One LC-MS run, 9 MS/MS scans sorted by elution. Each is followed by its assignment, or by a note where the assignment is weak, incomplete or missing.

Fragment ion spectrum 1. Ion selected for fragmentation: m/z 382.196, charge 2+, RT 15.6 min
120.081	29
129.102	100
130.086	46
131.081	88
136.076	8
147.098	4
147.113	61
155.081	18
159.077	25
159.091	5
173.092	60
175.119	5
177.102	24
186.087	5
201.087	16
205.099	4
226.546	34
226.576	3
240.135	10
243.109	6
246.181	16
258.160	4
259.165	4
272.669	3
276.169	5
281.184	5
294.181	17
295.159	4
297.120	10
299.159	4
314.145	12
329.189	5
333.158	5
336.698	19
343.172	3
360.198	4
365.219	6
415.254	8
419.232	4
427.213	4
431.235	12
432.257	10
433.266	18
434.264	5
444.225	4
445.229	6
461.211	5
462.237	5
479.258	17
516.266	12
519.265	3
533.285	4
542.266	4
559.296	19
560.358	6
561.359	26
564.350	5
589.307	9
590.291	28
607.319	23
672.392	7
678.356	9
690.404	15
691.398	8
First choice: none found
Observed mass: 762.377 Da

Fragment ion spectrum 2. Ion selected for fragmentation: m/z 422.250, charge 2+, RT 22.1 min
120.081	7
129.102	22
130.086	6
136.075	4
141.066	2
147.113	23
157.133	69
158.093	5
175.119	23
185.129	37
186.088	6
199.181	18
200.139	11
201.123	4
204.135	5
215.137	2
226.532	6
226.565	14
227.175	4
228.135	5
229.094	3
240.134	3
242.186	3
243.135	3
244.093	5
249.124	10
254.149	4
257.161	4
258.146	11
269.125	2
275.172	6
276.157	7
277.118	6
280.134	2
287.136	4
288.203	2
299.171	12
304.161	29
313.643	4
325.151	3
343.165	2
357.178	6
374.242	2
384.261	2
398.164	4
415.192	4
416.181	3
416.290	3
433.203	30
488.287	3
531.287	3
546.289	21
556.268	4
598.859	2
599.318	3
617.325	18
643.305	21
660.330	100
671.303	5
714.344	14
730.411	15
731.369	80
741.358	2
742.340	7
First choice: ILENVQK
Confidence in the match: 90%
Theoretical neutral mass: 842.4862 Da
Source protein: MoxR-like ATPase (Ferpe_1027, H9UC92)
Observed mass: 842.485 Da
Assignments:
y1: 147.113
y1-H2O: 129.102
y5: 617.325
a2: 199.181
y6: 730.411
y2-NH3: 258.146
y2: 275.172
y1-NH3: 130.086
b2: 227.175
y2-H2O: 257.161
y4: 488.287
y5-H2O: 599.318
y3: 374.242

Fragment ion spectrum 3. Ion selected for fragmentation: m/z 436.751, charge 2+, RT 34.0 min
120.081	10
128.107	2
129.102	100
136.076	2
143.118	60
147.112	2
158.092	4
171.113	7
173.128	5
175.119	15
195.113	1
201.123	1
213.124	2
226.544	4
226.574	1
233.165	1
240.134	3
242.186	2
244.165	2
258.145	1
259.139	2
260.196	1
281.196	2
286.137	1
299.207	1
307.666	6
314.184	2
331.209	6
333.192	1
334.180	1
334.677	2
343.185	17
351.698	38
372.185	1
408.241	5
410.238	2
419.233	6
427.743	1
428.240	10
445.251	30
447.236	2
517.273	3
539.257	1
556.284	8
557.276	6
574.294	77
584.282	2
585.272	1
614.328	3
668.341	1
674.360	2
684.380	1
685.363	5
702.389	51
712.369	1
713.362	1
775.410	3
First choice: GLVTNGGVR
Confidence in the match: 30%
Lower-ranked matches: GLVTGNGVR [5%]; anything else [65%]
Two adjacent residues could be the other way round.
Observed mass: 871.487 Da
Assignments, assuming the first:
a2: 143.118
y7: 702.389
y7++: 351.698
y7-NH3++: 343.185
y1: 175.119
parent-NH3++: 428.240
b2: 171.113
y3: 331.209
y8++: 408.241
y7-NH3: 685.363
internal VT-CO: 173.128
y1-NH3: 158.092
a3: 242.186
y3-NH3: 314.184
internal VT: 201.123
parent-H2O++: 427.743
y7-H2O: 684.380
internal VTNG: 372.185

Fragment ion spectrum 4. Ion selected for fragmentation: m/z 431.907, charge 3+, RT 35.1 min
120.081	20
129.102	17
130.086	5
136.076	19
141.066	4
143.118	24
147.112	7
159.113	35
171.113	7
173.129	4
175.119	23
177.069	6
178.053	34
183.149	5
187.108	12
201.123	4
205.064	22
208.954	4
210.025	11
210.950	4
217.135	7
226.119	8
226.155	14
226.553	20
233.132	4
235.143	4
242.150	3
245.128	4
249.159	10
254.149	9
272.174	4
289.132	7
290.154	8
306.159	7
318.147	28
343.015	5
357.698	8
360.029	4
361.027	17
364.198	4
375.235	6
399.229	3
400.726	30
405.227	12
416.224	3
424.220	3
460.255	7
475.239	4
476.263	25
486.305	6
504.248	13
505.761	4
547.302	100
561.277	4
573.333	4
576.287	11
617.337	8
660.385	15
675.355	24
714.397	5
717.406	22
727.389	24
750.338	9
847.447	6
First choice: GIIYLDKNTEK
Confidence in the match: 55%
Lower-ranked matches: anything else [45%]
Observed mass: 1292.699 Da
Assignments:
a2: 143.118
Y immonium: 136.076
y1-H2O: 129.102
y1: 147.112
b2: 171.113
y7: 847.447
y1-NH3: 130.086
y8++: 505.761
Further peaks fit a co-eluting peptide: M[Oxidation]GIAAVMR (2+), giving y1 175.119, b2 205.064, y2 306.159, b3 318.147, y3 405.227, y4 476.263, y5 547.302, y6 660.385, y7 717.406

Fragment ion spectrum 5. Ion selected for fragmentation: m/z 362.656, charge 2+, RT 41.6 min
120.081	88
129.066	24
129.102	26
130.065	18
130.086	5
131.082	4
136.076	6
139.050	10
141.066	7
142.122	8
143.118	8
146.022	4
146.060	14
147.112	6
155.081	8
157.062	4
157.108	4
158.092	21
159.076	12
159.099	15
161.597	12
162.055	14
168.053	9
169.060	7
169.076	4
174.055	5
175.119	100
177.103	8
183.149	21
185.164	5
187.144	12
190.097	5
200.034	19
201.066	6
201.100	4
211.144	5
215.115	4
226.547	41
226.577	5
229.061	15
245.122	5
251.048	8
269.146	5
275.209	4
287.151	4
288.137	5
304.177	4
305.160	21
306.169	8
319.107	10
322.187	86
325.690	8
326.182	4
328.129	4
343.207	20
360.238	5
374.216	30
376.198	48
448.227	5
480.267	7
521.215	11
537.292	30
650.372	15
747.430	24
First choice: not identified
Observed mass: 723.297 Da

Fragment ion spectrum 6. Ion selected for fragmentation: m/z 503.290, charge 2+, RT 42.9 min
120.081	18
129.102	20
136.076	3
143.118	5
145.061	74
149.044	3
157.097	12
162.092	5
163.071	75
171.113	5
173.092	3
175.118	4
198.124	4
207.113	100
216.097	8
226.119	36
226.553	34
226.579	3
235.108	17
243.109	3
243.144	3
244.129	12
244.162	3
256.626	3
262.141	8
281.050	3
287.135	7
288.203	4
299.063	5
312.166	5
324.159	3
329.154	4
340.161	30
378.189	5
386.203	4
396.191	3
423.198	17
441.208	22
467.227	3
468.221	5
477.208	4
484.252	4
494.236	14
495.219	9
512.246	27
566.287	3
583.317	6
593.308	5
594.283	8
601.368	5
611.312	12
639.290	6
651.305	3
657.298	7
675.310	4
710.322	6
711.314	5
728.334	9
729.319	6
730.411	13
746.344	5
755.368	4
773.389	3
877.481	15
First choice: unassigned
Observed mass: 1004.565 Da

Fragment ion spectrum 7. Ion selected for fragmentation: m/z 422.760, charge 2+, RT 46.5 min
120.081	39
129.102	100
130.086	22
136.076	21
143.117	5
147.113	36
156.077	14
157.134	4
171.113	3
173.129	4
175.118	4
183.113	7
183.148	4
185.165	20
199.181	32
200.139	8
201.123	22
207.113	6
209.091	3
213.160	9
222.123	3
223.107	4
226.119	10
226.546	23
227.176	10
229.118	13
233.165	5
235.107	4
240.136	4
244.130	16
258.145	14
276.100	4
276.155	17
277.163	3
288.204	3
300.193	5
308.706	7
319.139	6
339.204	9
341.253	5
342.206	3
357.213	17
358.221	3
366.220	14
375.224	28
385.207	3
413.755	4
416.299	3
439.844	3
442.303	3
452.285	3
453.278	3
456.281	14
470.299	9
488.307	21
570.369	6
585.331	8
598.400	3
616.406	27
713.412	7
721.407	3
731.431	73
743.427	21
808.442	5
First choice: LDKVLEK
Confidence in the match: 95%
Theoretical neutral mass: 843.5066 Da
Source protein: DUF2089 domain-containing protein (Ferpe_0358, H9UAF5)
Observed mass: 843.505 Da
Assignments:
y1-H2O: 129.102
y6: 731.431
y1: 147.113
y5: 616.406
a2: 201.123
y1-NH3: 130.086
y4: 488.307
internal VL-CO: 185.165
b3: 357.213
y2: 276.155
internal DK: 244.130
y2-H2O: 258.145
y6++: 366.220
b4: 456.281
b2: 229.118
internal VL: 213.160
y4-H2O: 470.299
b3-H2O: 339.204
y5++: 308.706
y5-NH3++: 300.193
internal KVL: 341.253
parent-H2O++: 413.755

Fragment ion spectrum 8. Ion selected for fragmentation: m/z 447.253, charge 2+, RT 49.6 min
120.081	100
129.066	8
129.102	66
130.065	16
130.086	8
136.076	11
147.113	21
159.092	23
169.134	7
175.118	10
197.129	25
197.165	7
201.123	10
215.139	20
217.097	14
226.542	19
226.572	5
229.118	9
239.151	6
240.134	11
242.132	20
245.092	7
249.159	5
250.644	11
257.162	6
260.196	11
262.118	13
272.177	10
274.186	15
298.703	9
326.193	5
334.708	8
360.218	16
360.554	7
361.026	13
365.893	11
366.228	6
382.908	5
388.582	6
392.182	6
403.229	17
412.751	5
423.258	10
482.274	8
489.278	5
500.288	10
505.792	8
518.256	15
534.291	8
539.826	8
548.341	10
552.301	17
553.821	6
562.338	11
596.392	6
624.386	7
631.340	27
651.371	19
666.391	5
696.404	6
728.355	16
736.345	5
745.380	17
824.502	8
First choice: EIVEYLK
Confidence in the match: 85%
Lower-ranked matches: anything else [15%]
Theoretical neutral mass: 892.4906 Da
Source protein: NADH-quinone oxidoreductase, E subunit (Ferpe_1117, H9UCH5)
Observed mass: 892.491 Da
Assignments:
y1-H2O: 129.102
y1: 147.113
a2: 215.139
y5: 651.371
y4: 552.301
Y immonium: 136.076
y2: 260.196
y3: 423.258
y1-NH3: 130.086
y4-H2O: 534.291
y5++: 326.193

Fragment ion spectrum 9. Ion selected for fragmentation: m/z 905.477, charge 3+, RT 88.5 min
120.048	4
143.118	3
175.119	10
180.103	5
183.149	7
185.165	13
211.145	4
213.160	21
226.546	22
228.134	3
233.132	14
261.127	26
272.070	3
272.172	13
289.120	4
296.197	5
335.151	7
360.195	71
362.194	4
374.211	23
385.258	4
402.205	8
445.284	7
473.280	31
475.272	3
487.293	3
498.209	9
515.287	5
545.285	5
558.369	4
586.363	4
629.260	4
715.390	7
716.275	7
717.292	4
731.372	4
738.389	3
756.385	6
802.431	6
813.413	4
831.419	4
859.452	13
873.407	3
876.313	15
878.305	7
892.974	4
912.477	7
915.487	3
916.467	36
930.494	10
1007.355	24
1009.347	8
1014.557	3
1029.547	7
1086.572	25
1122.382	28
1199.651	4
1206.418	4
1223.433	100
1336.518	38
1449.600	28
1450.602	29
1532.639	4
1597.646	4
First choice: no peptide assigned
Observed mass: 2713.409 Da
Seems to contain ions of: VLM[Oxidation]LITDMC[Carbamidomethyl]SMYC[Carbamidomethyl]R (2+), giving y1 175.119, b2 213.160, y2 335.151, b3 360.195, b4 473.280, b5 586.363, y6 876.313, y7 1007.355, y8 1122.382, y9 1223.433, y10 1336.518, y11 1449.600

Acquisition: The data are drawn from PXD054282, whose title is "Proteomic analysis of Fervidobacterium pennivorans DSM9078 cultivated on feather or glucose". Sample origin: Fervidobacterium pennivorans DSM 9078. The study asks which enzymes the thermophilic anaerobe Fervidobacterium pennivorans DSM 9078 uses to degrade chicken feather keratin. Cells were grown with feather or glucose as the sole carbon source, and both the cellular proteome and the exoproteome were analysed by label-free shotgun proteomics. Conditions of this sample: strain: DSM 9078; genome: CP003260. Digest: trypsin. The mass spectrometer was Orbitrap Exploris 480.